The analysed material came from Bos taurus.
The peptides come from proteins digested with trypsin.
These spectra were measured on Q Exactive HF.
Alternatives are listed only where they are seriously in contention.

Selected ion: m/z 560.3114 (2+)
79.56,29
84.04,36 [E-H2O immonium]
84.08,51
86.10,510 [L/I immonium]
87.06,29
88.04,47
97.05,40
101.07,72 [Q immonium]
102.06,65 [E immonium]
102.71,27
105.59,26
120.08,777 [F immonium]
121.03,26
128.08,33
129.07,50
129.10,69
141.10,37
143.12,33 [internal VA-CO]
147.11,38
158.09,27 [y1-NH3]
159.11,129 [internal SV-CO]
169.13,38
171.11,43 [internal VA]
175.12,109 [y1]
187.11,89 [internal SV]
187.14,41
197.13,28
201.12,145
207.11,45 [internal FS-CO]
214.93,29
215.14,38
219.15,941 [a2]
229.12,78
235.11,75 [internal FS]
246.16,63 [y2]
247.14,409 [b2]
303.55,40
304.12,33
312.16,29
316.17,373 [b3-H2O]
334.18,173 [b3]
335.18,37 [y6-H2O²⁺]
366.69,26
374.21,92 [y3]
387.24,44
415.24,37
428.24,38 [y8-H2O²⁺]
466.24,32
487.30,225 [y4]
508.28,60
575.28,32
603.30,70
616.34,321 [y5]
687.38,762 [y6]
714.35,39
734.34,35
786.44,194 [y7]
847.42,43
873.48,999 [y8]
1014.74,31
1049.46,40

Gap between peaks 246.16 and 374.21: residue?
Between the peaks lies a gap of 128.05, matching glutamine (Q), for which the residue mass is 128.06.

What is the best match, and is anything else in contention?
VFSVAELQAR
Estimated confidence: near certain, 99%
Alternatives: n/a

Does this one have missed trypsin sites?
There are none.